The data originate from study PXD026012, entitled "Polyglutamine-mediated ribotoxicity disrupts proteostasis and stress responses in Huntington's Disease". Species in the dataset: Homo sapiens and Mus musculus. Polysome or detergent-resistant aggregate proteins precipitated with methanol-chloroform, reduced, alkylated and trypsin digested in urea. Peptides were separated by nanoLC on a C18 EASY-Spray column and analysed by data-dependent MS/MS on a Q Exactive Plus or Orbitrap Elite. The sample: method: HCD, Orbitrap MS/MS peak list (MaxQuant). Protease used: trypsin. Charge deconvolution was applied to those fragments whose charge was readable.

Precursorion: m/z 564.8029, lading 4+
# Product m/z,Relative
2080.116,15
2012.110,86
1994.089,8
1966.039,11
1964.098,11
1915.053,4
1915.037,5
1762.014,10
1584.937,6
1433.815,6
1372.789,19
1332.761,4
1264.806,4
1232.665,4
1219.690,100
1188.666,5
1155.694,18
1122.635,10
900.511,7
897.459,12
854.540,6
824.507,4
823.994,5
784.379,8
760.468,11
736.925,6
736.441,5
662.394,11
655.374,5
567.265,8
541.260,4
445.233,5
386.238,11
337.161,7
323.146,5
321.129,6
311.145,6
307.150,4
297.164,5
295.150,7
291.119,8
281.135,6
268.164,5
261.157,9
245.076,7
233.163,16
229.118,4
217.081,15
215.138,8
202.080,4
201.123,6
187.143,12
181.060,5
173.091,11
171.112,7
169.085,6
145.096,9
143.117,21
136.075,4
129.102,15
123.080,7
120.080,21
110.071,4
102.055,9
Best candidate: DEPDTNLVALMKEDGVKLLR
Conf.: fairly high, 90%
Runners-up: none found
Theoretical neutral mass: 2255.1831 Da
Error: -0.3 ppm
Protein: Activator of 90 kDa heat shock protein ATPase homolog 1 (Ahsa1, Q8BK64)
Residues: 126-145
Precursor neutral mass: 2255.182 Da
Order taken from the database: D1-E2, T5-N6, A9-L10, M11-R20
Peak assignments:
102.055 Imm-E
217.081 a2
245.076 b2
541.260 PDTNL internal
736.441 y13++
900.511 y16++
1188.666 y10
1372.789 y12
1584.937 y14
1915.053 y17
1994.089 y18-H2O
2012.110 y18